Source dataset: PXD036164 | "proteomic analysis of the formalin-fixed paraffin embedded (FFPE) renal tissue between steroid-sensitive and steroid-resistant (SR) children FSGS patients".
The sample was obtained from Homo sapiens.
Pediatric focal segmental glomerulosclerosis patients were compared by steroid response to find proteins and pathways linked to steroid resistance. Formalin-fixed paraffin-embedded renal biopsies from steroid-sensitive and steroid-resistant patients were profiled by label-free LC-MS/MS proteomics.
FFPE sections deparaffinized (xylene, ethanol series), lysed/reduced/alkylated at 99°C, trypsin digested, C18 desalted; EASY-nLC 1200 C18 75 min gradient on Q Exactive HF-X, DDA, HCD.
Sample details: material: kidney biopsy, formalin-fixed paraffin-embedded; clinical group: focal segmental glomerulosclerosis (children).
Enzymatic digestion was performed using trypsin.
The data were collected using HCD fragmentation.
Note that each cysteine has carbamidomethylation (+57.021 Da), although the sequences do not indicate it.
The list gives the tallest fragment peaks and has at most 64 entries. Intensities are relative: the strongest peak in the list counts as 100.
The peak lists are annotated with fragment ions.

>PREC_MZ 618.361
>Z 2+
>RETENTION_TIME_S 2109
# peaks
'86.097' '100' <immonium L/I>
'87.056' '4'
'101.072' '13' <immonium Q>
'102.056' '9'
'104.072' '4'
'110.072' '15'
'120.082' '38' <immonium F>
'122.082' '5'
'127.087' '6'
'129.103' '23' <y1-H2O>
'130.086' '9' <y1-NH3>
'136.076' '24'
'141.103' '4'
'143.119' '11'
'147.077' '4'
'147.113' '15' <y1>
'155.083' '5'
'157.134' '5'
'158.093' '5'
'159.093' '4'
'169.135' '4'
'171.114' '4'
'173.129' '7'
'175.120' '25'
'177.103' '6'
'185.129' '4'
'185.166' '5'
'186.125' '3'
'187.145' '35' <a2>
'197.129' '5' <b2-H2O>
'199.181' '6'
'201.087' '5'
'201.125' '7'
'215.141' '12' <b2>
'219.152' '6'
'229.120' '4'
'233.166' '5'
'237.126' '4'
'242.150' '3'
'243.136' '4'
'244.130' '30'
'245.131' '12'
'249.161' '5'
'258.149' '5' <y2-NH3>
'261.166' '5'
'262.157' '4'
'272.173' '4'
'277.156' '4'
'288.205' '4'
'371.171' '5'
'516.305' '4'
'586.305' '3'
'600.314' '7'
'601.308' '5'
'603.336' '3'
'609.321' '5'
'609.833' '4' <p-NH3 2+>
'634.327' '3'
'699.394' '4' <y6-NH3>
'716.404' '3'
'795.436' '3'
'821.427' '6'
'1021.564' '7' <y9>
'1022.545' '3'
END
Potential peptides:
#1 TITGFQSLIQK (tentative, 60%)
Precursor neutral mass: 1234.707 Da